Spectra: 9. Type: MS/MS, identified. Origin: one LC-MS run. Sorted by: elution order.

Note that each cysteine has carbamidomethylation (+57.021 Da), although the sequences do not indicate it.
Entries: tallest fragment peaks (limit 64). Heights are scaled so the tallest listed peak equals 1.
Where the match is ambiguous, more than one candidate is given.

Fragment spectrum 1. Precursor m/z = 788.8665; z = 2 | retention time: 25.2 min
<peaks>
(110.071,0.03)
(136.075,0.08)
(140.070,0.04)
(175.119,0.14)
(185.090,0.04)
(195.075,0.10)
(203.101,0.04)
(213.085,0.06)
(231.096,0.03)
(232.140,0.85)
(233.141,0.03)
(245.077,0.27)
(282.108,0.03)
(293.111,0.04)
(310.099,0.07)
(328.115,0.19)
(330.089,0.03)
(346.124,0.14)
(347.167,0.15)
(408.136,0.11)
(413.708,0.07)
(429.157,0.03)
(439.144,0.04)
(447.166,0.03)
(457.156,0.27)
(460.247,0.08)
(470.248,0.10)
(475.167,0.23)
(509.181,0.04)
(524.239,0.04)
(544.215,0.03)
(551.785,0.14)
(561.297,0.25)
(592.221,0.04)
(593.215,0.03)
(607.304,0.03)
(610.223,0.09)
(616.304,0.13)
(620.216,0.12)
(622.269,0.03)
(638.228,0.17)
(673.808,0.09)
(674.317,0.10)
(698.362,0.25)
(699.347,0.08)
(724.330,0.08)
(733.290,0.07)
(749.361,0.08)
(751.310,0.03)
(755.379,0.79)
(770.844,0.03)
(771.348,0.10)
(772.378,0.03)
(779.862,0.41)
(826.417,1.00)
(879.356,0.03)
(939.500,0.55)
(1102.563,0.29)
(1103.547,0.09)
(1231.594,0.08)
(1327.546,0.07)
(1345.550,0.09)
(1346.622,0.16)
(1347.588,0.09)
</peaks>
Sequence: ETDEYLAGHTIDGR
Est. probability: 99%
Formula: C66H101N19O26 | Intensity explained: 84% | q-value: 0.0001
Peak labels:
m/z 110.07: imm H
m/z 136.08: imm Y
m/z 175.12: y1
m/z 203.10: a2
m/z 213.09: b2-H2O
m/z 231.10: b2
m/z 232.14: y2
m/z 233.14: y2 M+1
m/z 245.08: internal DE
m/z 293.11: internal EY
m/z 328.12: b3-H2O
m/z 346.12: b3
m/z 347.17: y3
m/z 408.14: internal DEY
m/z 413.71: y8²⁺
m/z 457.16: b4-H2O
m/z 460.25: y4
m/z 470.25: y9²⁺
m/z 475.17: b4
m/z 551.79: y10²⁺
m/z 561.30: y5
m/z 607.30: y11-H2O²⁺
m/z 616.30: y11²⁺
m/z 620.22: b5-H2O
m/z 638.23: b5
m/z 673.81: y12²⁺
m/z 698.36: y6
m/z 724.33: y13²⁺
m/z 733.29: b6-H2O
m/z 751.31: b6
m/z 755.38: y7
m/z 779.86: precursor-H2O²⁺
m/z 826.42: y8
m/z 879.36: b8
m/z 939.50: y9
m/z 1102.56: y10
m/z 1231.59: y11
m/z 1346.62: y12

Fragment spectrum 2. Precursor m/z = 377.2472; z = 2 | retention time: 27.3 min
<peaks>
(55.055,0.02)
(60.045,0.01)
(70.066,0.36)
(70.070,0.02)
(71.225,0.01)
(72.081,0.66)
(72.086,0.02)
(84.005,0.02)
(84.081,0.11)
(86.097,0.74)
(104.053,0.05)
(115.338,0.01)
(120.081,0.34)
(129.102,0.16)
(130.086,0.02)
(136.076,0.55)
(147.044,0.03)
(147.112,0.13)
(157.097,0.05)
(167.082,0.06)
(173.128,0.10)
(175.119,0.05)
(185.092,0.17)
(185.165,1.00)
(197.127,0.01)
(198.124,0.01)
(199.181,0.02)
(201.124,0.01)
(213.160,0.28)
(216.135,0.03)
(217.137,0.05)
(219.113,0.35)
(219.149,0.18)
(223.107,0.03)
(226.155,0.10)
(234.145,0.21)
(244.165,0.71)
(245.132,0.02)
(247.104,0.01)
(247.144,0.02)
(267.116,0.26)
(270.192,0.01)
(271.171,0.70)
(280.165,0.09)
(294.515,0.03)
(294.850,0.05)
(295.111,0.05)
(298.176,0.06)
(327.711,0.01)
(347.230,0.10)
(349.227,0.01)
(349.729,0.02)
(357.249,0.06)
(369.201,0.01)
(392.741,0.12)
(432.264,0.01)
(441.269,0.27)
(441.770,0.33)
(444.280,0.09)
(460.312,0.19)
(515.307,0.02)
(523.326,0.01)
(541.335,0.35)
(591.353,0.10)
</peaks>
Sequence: VLPSIPK
Est. probability: 99%
Formula: C36H64N8O9 | Intensity explained: 62% | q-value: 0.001
Peak labels:
m/z 60.05: imm S
m/z 70.07: imm P
m/z 72.08: imm V
m/z 84.08: imm K-NH3
m/z 86.10: imm L/I
m/z 129.10: y1-H2O
m/z 130.09: y1-NH3
m/z 147.11: y1
m/z 157.10: internal PS-CO
m/z 167.08: internal PS-H2O
m/z 173.13: internal SI-CO
m/z 185.09: internal PS
m/z 185.17: a2
m/z 201.12: internal SI
m/z 213.16: b2
m/z 226.16: y2-H2O
m/z 244.17: y2
m/z 271.17: y5²⁺
m/z 280.17: internal LPS-H2O
m/z 298.18: internal LPS
m/z 327.71: y6²⁺
m/z 357.25: y3
m/z 444.28: y4
m/z 523.33: y5-H2O
m/z 541.34: y5

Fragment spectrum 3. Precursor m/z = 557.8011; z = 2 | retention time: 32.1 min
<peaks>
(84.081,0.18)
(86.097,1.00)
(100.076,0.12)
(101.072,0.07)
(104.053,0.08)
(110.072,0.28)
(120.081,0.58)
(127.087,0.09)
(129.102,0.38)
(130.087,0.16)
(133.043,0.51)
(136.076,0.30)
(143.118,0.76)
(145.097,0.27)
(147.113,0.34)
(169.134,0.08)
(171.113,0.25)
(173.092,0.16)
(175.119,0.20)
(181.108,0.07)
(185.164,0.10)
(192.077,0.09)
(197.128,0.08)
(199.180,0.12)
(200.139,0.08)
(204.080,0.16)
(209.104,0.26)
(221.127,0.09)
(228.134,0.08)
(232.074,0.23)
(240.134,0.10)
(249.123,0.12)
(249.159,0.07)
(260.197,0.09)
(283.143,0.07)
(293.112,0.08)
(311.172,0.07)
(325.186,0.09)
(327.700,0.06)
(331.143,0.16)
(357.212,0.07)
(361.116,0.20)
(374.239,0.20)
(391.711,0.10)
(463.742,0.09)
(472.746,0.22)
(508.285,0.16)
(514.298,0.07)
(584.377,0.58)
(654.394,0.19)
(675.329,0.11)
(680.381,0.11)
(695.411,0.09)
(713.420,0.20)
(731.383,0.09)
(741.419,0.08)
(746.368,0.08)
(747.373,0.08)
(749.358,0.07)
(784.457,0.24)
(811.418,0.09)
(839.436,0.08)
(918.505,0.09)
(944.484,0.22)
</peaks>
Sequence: GICAEPINLK
Est. probability: 99%
Formula: C48H83N13O15S | Intensity explained: 57% | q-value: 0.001
Peak labels:
m/z 84.08: imm K-NH3
m/z 86.10: imm L/I
m/z 129.10: y1-H2O
m/z 130.09: y1-NH3
m/z 133.04: imm C(cam)
m/z 143.12: a2
m/z 147.11: y1
m/z 171.11: b2
m/z 200.14: internal IN-CO
m/z 204.08: internal CA-CO
m/z 228.13: internal IN
m/z 232.07: internal CA
m/z 260.20: y2
m/z 325.19: internal PIN
m/z 331.14: b3
m/z 357.21: y6²⁺
m/z 361.12: internal CAE
m/z 374.24: y3
m/z 463.74: y8-H2O²⁺
m/z 472.75: y8²⁺
m/z 584.38: y5
m/z 695.41: y6-H2O
m/z 713.42: y6
m/z 784.46: y7
m/z 944.48: y8

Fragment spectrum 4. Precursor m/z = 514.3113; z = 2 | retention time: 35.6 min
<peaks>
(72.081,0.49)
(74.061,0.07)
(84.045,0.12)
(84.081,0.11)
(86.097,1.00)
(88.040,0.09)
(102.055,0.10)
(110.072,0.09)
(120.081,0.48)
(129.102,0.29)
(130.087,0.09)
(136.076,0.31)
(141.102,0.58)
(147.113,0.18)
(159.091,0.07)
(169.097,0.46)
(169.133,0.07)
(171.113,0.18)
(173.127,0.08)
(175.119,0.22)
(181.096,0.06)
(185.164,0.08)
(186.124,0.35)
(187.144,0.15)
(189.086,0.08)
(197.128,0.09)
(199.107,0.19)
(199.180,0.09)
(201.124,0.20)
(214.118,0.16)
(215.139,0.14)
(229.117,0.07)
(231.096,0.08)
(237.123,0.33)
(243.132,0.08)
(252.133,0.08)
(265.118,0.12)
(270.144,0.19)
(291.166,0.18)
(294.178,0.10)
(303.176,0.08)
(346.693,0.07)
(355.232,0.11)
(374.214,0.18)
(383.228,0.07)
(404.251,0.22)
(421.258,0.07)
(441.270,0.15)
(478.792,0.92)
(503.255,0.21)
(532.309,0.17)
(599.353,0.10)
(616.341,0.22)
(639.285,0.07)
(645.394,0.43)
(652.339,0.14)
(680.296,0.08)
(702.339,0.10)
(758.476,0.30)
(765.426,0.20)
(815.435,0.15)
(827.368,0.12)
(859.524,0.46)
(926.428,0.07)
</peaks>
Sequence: APTLLQIGSK
Est. probability: 99%
Formula: C46H82N12O14 | Intensity explained: 55% | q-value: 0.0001
Peak labels:
m/z 74.06: imm T
m/z 84.05: imm Q-NH3
m/z 84.08: imm K-NH3
m/z 86.10: imm L/I
m/z 129.10: y1-H2O
m/z 130.09: y1-NH3
m/z 141.10: a2
m/z 147.11: y1
m/z 169.10: b2
m/z 171.11: internal IG
m/z 181.10: internal PT-H2O
m/z 187.14: internal TL-CO
m/z 197.13: internal TL-H2O
m/z 199.11: internal PT
m/z 215.14: internal TL
m/z 252.13: b3-H2O
m/z 270.14: b3
m/z 291.17: y3
m/z 355.23: a4
m/z 383.23: b4
m/z 404.25: y4
m/z 421.26: y8-H2O²⁺
m/z 478.79: y9²⁺
m/z 532.31: y5
m/z 645.39: y6
m/z 758.48: y7
m/z 859.52: y8

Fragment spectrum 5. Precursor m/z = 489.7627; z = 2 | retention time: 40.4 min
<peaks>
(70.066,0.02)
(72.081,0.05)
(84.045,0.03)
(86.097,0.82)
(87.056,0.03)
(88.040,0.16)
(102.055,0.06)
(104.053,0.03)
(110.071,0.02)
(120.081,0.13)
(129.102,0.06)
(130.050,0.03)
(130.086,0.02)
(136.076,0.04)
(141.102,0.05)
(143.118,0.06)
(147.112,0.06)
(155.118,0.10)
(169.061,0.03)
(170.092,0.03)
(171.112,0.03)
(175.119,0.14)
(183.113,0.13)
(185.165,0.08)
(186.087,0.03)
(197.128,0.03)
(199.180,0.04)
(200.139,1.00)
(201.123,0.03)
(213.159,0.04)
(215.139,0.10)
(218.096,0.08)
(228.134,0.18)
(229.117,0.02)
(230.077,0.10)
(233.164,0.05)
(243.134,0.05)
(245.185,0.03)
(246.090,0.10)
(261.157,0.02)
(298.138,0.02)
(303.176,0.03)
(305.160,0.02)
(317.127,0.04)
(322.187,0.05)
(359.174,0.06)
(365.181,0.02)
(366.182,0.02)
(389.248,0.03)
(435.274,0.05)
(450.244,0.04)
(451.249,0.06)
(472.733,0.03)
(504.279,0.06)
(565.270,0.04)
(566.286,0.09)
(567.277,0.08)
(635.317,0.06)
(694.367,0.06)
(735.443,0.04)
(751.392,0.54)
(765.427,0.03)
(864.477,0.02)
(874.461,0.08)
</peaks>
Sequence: NIGQMIFR
Est. probability: 99%
Formula: C43H71N13O11S | Intensity explained: 58% | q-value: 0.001
Peak labels:
m/z 84.05: imm Q-NH3
m/z 86.10: imm L/I
m/z 87.06: a1
m/z 104.05: imm M
m/z 120.08: imm F
m/z 143.12: internal IG-CO
m/z 171.11: internal IG
m/z 175.12: y1
m/z 186.09: internal GQ
m/z 200.14: a2
m/z 228.13: b2
m/z 233.16: internal IF-CO
m/z 261.16: internal IF
m/z 305.16: y2-NH3
m/z 317.13: internal GQM
m/z 322.19: y2
m/z 435.27: y3
m/z 694.37: y5
m/z 751.39: y6
m/z 864.48: y7

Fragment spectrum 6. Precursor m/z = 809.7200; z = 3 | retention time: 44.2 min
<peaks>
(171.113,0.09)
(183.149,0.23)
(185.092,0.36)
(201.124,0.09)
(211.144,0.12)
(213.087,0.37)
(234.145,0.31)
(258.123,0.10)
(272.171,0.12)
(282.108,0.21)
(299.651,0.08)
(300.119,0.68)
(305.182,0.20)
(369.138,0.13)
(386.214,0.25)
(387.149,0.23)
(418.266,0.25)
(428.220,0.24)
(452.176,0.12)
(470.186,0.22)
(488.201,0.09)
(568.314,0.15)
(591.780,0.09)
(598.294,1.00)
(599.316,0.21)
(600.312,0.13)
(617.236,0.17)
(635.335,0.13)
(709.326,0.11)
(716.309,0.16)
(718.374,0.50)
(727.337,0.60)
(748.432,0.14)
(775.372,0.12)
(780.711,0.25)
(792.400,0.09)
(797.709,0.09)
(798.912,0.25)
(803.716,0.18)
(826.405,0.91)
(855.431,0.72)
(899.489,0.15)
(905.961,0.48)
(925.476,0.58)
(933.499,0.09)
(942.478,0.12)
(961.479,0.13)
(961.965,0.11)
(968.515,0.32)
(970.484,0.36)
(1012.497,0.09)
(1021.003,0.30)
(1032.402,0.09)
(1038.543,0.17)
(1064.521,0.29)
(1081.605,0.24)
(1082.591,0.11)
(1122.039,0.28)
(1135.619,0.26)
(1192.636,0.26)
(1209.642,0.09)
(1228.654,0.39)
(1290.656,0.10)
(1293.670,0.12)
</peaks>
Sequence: SPDSTEVDSNWQLIHGQDLASK
Est. probability: 99%
Formula: C103H159N29O39 | Intensity explained: 55% | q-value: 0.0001
Peak labels:
m/z 185.09: b2
m/z 201.12: y4-NH3²⁺
m/z 213.09: internal PD
m/z 234.15: y2
m/z 282.11: b3-H2O
m/z 300.12: b3
m/z 305.18: y3
m/z 369.14: b4-H2O
m/z 387.15: b4
m/z 418.27: y4
m/z 428.22: y8²⁺
m/z 470.19: b5-H2O
m/z 488.20: b5
m/z 617.24: b6
m/z 716.31: b7
m/z 718.37: y7
m/z 780.71: y21³⁺
m/z 798.91: y14²⁺
m/z 803.72: precursor-H2O³⁺
m/z 855.43: y8
m/z 905.96: y16²⁺
m/z 961.48: y17-H2O²⁺
m/z 961.97: y17-NH3²⁺
m/z 968.52: y9
m/z 970.48: y17²⁺
m/z 1012.50: y18-NH3²⁺
m/z 1021.00: y18²⁺
m/z 1032.40: b10
m/z 1064.52: y19²⁺
m/z 1081.61: y10
m/z 1122.04: y20²⁺
m/z 1192.64: y11-NH3

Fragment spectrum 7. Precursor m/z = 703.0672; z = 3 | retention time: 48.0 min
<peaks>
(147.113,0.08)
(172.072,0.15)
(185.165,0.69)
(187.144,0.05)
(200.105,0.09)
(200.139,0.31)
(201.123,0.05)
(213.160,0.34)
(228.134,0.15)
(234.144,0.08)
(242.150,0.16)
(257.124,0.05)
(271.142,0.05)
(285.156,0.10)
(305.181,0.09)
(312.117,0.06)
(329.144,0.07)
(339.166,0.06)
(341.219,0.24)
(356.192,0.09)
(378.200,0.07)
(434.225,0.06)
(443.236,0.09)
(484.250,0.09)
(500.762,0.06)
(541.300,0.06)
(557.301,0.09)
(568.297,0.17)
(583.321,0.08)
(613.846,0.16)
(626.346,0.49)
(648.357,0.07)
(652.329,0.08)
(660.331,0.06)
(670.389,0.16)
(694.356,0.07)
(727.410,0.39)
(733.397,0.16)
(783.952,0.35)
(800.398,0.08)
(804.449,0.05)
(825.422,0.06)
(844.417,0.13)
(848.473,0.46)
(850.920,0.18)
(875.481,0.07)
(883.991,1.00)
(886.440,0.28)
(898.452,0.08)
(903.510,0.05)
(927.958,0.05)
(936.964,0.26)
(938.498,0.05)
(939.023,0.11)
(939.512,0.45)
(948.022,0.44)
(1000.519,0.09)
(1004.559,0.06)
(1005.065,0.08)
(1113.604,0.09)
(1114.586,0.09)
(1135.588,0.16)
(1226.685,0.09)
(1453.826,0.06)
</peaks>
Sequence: VLQAEINLIIRPSPNAGSSK
Est. probability: 99%
Formula: C92H159N27O29 | Intensity explained: 65% | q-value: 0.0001
Peak labels:
m/z 147.11: y1
m/z 185.17: a2
m/z 200.11: internal QA
m/z 200.14: internal IN-CO
m/z 213.16: b2
m/z 228.13: internal IN
m/z 234.14: y2
m/z 242.15: internal LQ
m/z 329.14: internal QAE
m/z 341.22: b3
m/z 378.20: y4
m/z 500.76: y10²⁺
m/z 541.30: b5
m/z 557.30: y11²⁺
m/z 613.85: y12²⁺
m/z 660.33: y7
m/z 670.39: y13²⁺
m/z 727.41: y14²⁺
m/z 783.95: y15²⁺
m/z 844.42: y9
m/z 848.47: y16²⁺
m/z 875.48: y17-NH3²⁺
m/z 883.99: y17²⁺
m/z 939.02: y18-H2O²⁺
m/z 939.51: y18-NH3²⁺
m/z 948.02: y18²⁺
m/z 1000.52: y10
m/z 1004.56: y19²⁺
m/z 1005.07: y19²⁺ M+1
m/z 1113.60: y11
m/z 1226.69: y12

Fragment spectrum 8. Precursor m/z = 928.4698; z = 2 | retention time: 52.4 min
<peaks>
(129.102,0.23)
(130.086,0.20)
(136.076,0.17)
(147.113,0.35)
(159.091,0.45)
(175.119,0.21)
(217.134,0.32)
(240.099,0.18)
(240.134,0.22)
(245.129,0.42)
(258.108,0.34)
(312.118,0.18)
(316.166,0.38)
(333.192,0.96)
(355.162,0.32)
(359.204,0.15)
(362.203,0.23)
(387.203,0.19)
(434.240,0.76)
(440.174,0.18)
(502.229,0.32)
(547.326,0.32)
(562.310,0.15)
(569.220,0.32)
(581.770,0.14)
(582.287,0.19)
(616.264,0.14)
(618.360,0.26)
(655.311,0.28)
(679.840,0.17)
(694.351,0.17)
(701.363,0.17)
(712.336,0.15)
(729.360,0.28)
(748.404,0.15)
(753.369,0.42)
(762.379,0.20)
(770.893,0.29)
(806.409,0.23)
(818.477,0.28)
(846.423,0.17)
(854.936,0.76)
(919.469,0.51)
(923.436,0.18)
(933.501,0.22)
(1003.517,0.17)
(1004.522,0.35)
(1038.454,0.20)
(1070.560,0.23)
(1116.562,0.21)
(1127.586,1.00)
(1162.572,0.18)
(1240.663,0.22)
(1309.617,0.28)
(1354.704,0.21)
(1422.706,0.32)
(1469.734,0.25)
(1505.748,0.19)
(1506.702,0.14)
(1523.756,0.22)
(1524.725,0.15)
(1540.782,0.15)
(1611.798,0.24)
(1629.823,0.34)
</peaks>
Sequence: FPAADNIGHDSLALTWK
Est. probability: 99%
Formula: C85H126N22O25 | Intensity explained: 78% | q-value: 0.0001
Peak labels:
m/z 129.10: y1-H2O
m/z 130.09: y1-NH3
m/z 147.11: y1
m/z 159.09: imm W
m/z 217.13: a2
m/z 240.13: internal PAA
m/z 245.13: b2
m/z 258.11: internal AAD
m/z 316.17: b3
m/z 333.19: y2
m/z 355.16: internal PAAD
m/z 387.20: b4
m/z 434.24: y3
m/z 502.23: b5
m/z 547.33: y4
m/z 582.29: internal PAADNI
m/z 616.26: b6
m/z 618.36: y5
m/z 655.31: b13²⁺
m/z 701.36: a7
m/z 712.34: b7-NH3
m/z 729.36: b7
m/z 753.37: b15-H2O²⁺
m/z 762.38: b15²⁺
m/z 770.89: y14²⁺
m/z 806.41: y15²⁺
m/z 818.48: y7
m/z 846.42: b16-H2O²⁺
m/z 854.94: y16²⁺
m/z 919.47: precursor-H2O²⁺
m/z 923.44: b9
m/z 933.50: y8
m/z 1038.45: b10
m/z 1070.56: y9
m/z 1127.59: y10
m/z 1240.66: y11
m/z 1309.62: b13
m/z 1354.70: y12
m/z 1422.71: b14
m/z 1469.73: y13
m/z 1505.75: b15-H2O
m/z 1523.76: b15
m/z 1540.78: y14
m/z 1611.80: y15

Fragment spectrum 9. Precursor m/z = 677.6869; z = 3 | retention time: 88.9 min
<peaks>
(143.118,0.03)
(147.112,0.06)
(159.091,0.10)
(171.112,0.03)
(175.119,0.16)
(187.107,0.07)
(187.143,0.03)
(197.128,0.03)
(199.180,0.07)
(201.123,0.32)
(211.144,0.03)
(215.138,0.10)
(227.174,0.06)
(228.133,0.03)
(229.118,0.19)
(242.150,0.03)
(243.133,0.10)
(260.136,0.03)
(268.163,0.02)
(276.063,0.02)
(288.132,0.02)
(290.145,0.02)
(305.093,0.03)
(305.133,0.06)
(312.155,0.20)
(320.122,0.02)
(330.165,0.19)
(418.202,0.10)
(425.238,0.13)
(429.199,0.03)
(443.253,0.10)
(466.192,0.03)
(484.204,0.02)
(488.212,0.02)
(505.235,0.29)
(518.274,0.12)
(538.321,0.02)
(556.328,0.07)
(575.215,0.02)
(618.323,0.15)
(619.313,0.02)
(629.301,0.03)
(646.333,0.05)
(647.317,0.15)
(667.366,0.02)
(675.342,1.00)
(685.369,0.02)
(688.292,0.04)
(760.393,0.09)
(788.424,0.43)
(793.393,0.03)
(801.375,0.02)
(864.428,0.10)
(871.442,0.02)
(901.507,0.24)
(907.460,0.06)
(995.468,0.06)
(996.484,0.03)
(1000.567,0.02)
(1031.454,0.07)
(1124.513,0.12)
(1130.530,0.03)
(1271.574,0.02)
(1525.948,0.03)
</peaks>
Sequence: DLTLLEADCVLLGLSQDR
Est. probability: 99%
Formula: C86H147N23O31S | Intensity explained: 74% | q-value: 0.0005
Peak labels:
m/z 143.12: internal LG-CO
m/z 171.11: internal LG
m/z 175.12: y1
m/z 187.14: internal LT-CO
m/z 197.13: internal LT-H2O
m/z 199.18: internal LL-CO
m/z 201.12: a2
m/z 215.14: internal LT
m/z 227.17: internal LL
m/z 229.12: b2
m/z 243.13: internal LE
m/z 276.06: internal DC
m/z 290.15: y2
m/z 312.16: b3-H2O
m/z 330.17: b3
m/z 418.20: y3
m/z 425.24: b4-H2O
m/z 429.20: internal LEAD
m/z 443.25: b4
m/z 488.21: y4-NH3
m/z 505.24: y4
m/z 538.32: b5-H2O
m/z 556.33: b5
m/z 618.32: y5
m/z 667.37: b6-H2O
m/z 675.34: y6
m/z 685.37: b6
m/z 788.42: y7
m/z 871.44: b8
m/z 901.51: y8
m/z 1000.57: y9
m/z 1031.45: b9
m/z 1130.53: b10

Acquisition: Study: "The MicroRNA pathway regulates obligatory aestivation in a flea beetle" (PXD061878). The sample originates from Psylliodes chrysocephalus. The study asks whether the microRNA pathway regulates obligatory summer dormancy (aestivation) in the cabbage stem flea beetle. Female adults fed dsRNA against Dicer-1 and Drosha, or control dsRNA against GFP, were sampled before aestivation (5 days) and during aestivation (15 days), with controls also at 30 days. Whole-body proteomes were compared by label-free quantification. Recorded for this sample: material: whole body, adult females (pool of 4). Protease used: trypsin. These are HCD spectra acquired on Q Exactive.